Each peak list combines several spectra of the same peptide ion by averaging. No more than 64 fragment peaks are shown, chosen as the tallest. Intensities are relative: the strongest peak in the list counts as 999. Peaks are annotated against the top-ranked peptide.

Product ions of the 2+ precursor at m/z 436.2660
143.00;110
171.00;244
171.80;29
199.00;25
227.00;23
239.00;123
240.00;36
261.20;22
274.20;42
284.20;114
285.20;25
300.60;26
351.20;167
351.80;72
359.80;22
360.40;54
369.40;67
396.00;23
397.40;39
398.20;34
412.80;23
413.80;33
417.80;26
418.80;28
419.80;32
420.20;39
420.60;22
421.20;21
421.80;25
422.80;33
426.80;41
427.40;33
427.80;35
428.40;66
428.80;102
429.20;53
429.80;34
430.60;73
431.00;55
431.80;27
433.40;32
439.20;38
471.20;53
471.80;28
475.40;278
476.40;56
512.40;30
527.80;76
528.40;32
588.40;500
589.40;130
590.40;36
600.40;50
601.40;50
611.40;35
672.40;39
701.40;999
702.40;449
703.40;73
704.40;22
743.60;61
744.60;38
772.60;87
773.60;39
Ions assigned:
261.20	y2
360.40	y3
475.40	y4
588.40	y5
701.40	y6
351.20	y6 2+
772.60	y7
171.00	b2
284.20	b3
397.40	b4
512.40	b5
611.40	b6
143.00	a2
476.40	y4 isotope
589.40	y5 isotope
702.40	y6 isotope
773.60	y7 isotope
Peptide candidates:
1) VALIDVNK, probability 99%
Monoisotopic mass: 870.5175 Da

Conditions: The sample was obtained from Danio rerio. Ion dissociation was performed by CID. Expect fragment mass errors of up to 0.5 m/z.